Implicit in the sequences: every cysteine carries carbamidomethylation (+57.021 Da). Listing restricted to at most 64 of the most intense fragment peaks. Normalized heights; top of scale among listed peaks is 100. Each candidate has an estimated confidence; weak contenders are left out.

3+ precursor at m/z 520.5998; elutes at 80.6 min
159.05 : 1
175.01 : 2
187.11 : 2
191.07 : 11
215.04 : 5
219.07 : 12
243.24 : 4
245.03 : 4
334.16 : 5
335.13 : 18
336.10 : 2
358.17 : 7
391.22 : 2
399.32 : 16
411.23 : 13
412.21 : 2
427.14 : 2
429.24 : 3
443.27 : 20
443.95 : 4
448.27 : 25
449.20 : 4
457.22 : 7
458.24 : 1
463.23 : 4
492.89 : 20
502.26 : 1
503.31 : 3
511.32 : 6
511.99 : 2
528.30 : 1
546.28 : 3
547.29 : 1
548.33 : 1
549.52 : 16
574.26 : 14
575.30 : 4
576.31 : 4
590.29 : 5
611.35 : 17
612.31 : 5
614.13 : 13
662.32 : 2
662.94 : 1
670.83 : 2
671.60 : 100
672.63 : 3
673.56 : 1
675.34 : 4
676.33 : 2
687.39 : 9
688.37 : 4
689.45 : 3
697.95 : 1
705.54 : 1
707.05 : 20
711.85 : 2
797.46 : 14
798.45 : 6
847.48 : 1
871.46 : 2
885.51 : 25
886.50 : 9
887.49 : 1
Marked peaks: 590.29 = y4+ | 885.51 = y7+ +PVV | 443.27 = y7++ | 492.89 = y8++ +V | 549.52 = y9++ +L | 614.13 = y10++ +E | 671.60 = y11++ +D | 448.27 = y11+++ | 707.05 = y12++ +A | 219.07 = b2+ +FA | 334.16 = b3+ +D | 463.23 = b4+ +E | 675.34 = b6+ +LV | 191.07 = a2+ | 676.33 = b6+ 13C | 886.50 = y7+ 13C
Possible identities:
1. FADELVPVVYHDR (0.99)
Modifications: none
Formula: C72H106N18O21
Calculated monoisotopic mass: 1558.7780 Da
Mass error: -0.3 ppm
Share of listed intensity explained: 57%
Backbone bonds with an ion: 7 of 12
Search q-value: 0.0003
Protein's organism: Thermaerobacillus caldiproteolyticus
Residues the ladder does not order: P7-V9, Y10-R13

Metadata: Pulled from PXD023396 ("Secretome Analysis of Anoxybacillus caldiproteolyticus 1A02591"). The sample is from Thermaerobacillus caldiproteolyticus. Conditions of this sample: strain: 1A02591; material: culture supernatant (secretome); medium: casein medium (0.3% casein, 0.2% yeast extract, artificial seawater, pH 7.5); time: 12 h growth at 55°C; extract: TCA/acetone precipitated proteins, trypsin digest; genome: JAEILW000000000. Proteolysis: trypsin. Mass spectrometer LTQ Orbitrap Elite, fragmentation CID. Fragment tolerance: 0.5 m/z.